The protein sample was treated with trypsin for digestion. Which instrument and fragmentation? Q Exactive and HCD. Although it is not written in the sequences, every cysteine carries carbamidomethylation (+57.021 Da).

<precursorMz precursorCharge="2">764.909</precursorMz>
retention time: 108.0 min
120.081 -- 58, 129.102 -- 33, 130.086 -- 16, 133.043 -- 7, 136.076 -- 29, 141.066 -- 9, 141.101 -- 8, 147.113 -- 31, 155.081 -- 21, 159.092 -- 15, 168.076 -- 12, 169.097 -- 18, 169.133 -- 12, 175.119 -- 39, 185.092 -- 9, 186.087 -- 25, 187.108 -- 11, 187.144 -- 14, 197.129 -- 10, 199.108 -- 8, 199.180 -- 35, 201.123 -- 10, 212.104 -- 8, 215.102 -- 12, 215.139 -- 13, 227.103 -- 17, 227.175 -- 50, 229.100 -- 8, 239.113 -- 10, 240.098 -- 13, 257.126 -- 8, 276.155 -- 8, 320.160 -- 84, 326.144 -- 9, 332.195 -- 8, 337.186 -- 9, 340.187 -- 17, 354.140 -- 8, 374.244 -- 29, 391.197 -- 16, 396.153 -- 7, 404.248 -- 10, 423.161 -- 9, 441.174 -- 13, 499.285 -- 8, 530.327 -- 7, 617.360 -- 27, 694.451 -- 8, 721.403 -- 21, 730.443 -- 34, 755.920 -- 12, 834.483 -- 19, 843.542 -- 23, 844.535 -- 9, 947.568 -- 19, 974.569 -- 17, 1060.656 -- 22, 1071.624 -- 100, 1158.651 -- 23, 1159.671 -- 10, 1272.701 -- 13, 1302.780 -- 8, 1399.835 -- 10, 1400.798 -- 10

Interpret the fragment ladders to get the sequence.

With a charge of 2+, the precursor at m/z 764.909 amounts to 1527.803 Da as a neutral molecule.

For the y series, read from the C-terminus and start from water plus a proton (19.018):
y1 175.119: +156.101 = R
y(n) 530.327: +355.208 = a gap, not read here
y(n) 617.360: +87.033 = S
y(n) 730.443: +113.083 = L/I
y(n) 843.542: +113.099 = L/I
y(n) 974.569: +131.027 = M
y(n) 1071.624: +97.055 = P
y(n) 1158.651: +87.027 = S
y(n) 1272.701: +114.050 = N
The whole peptide (MH+) lies 256.11 above the last y ion, matching possibly Q + Q

From the N-terminus, the b series, with one proton (1.007) as its origin:
b2 186.087: +185.080 = a gap consistent with A + N, or G + Q
b3 257.126: +71.039 = A

Putting the steps together: [gap 185.080]ANSPMLLS[gap 355.208]R. This is not a full sequence. Leu and Ile weigh the same, so both are written L.

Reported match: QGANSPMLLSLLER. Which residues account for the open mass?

- QG: calculated 185.080, observed 185.080
- LLE: calculated 355.211, observed 355.208
Whole peptide: calculated 1527.808 Da, measured 1527.803.

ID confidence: 99%
Ion assignments: b2-H2O at 168.076; y1 at 175.119; b2 at 186.087; b3-H2O at 239.113; b3-NH3 at 240.098; b3 at 257.126; b4-NH3 at 354.140; b5-NH3 at 441.174; y4 at 530.327; y5 at 617.360; y6 at 730.443; prec-H2O 2+ at 755.920; y7 at 843.542; y8 at 974.569; y9 at 1071.624; y10 at 1158.651; y11 at 1272.701